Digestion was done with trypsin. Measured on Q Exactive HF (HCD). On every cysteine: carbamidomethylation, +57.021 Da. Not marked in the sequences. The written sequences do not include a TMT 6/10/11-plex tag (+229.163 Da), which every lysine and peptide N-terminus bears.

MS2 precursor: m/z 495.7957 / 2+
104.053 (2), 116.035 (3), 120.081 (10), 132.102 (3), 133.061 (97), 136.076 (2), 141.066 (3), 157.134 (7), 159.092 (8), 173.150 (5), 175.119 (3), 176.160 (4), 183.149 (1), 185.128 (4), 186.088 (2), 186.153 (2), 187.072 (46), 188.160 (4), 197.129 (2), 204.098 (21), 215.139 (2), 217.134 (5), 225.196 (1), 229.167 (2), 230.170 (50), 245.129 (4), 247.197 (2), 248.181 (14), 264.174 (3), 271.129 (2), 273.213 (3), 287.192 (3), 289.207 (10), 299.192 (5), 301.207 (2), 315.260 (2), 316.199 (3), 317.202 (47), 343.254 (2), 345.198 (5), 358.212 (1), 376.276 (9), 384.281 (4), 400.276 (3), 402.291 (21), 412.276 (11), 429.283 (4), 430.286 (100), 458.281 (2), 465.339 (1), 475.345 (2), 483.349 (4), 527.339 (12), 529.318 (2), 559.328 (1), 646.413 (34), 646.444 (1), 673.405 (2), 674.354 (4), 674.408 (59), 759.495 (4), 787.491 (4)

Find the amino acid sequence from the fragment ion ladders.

From precursor m/z 495.7957 and charge 2+, the neutral mass comes to 989.577 Da.

The b ladder begins at 1.007 (a proton) and is read from the N-terminus:
b1 317.202: +316.195 = S with the terminal +229.16
b2 430.286: +113.084 = L/I
b3 527.339: +97.053 = P
b4 674.408: +147.069 = F
b5 787.491: +113.083 = L/I
Delta mass, final b ion to full peptide (MH+ minus water): 185.08 = a gap (could be A + N, or G + Q, in either order)

Together the steps give SLPFL{185.08}, with each open stretch written as its mass. Read L as L or I.

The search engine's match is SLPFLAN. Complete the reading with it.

185.08: AN, 185.080 by calculation
Whole peptide: calculated 989.575 Da, measured 989.577.

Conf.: near certain, 98%
What each peak is: y1-NH3 (116.035) | imm F (120.081) | y1 (133.061) | internal LA-CO (157.134) | internal LA (185.128) | y2-H2O (186.088) | y2-NH3 (187.072) | y2 (204.098) | internal PF-CO (217.134) | cleaved tag (230.170) | internal PF (245.129) | a1 (289.207) | b1 (317.202) | internal LPF (358.212) | a2 (402.291) | b2-H2O (412.276) | b2 (430.286) | b3 (527.339) | a4 (646.413) | b4 (674.408) | a5 (759.495) | b5 (787.491)